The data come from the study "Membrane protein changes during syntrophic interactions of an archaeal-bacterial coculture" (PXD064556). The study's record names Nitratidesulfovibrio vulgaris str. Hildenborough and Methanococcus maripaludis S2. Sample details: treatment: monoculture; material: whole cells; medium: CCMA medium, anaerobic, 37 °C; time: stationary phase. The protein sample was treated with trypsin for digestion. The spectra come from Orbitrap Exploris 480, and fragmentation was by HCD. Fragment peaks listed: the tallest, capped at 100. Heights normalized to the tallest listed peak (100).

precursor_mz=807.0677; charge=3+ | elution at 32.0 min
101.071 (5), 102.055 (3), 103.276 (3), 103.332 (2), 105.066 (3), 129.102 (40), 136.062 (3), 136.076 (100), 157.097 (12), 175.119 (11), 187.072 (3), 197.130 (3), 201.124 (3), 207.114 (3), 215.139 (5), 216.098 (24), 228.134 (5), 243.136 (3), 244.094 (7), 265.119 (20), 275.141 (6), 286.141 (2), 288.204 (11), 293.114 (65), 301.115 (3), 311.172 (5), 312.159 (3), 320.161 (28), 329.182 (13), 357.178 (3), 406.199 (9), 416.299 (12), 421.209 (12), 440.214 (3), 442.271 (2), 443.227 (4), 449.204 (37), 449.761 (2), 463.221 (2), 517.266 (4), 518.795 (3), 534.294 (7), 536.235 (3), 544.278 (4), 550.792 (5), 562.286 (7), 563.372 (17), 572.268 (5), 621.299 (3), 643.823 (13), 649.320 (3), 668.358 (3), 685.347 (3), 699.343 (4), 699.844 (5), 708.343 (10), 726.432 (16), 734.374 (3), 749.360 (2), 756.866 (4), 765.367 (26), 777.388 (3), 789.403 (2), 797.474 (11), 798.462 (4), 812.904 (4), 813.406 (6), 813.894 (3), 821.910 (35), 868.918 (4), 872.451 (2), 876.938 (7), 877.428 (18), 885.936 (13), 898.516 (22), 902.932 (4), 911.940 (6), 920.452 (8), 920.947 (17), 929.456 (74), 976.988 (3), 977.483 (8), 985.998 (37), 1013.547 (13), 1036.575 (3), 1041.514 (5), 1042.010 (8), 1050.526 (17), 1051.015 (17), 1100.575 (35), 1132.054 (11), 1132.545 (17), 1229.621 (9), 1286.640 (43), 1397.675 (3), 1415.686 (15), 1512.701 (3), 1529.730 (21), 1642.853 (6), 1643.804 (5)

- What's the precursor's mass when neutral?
  2418.181 Da, where the mass equals 3 times (m/z − 1.00728).

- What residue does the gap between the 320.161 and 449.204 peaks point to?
  Gap 129.043: glutamate (E), residue mass 129.043.

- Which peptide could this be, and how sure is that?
    GVYEISQLNEGESDTAYFKLR, 0.99

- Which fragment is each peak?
  m/z 175.119: y1
m/z 288.204: y2
m/z 416.299: y3
m/z 563.372: y4
m/z 726.432: y5
m/z 797.474: y6
m/z 898.516: y7
m/z 449.761: y7(2+)
m/z 1013.547: y8
m/z 1100.575: y9
m/z 550.792: y9(2+)
m/z 1229.621: y10
m/z 1286.640: y11
m/z 643.823: y11(2+)
m/z 1415.686: y12
m/z 708.343: y12(2+)
m/z 1529.730: y13
m/z 765.367: y13(2+)
m/z 821.910: y14(2+)
m/z 885.936: y15(2+)
m/z 929.456: y16(2+)
m/z 985.998: y17(2+)
m/z 1050.526: y18(2+)
m/z 1132.054: y19(2+)
m/z 157.097: b2
m/z 320.161: b3
m/z 449.204: b4
m/z 562.286: b5
m/z 649.320: b6
m/z 1397.675: y12-H2O
m/z 699.343: y12-H2O(2+)
m/z 1512.701: y13-NH3
m/z 812.904: y14-H2O(2+)
m/z 876.938: y15-H2O(2+)
m/z 877.428: y15-NH3(2+)
m/z 920.452: y16-H2O(2+)
m/z 920.947: y16-NH3(2+)
m/z 976.988: y17-H2O(2+)
m/z 977.483: y17-NH3(2+)
m/z 1041.514: y18-H2O(2+)
m/z 1042.010: y18-NH3(2+)
m/z 544.278: b5-H2O
m/z 872.451: b8-H2O
m/z 129.102: a2
m/z 421.209: a4
m/z 534.294: a5
m/z 187.072: int EG
m/z 201.124: int IS
m/z 215.139: int EI-CO
m/z 216.098: int SQ
m/z 228.134: int LN
m/z 243.136: int EI
m/z 244.094: int NE
m/z 265.119: int YE-CO
m/z 293.114: int YE
m/z 301.115: int NEG
m/z 311.172: int ISQ-H2O
m/z 329.182: int ISQ
m/z 357.178: int LNE
m/z 406.199: int YEI
m/z 443.227: int SQLN
m/z 101.071: imm. Q
m/z 102.055: imm. E
m/z 136.076: imm. Y
m/z 699.844: y12-H2O(2+) isotope
m/z 813.406: y14-H2O(2+) isotope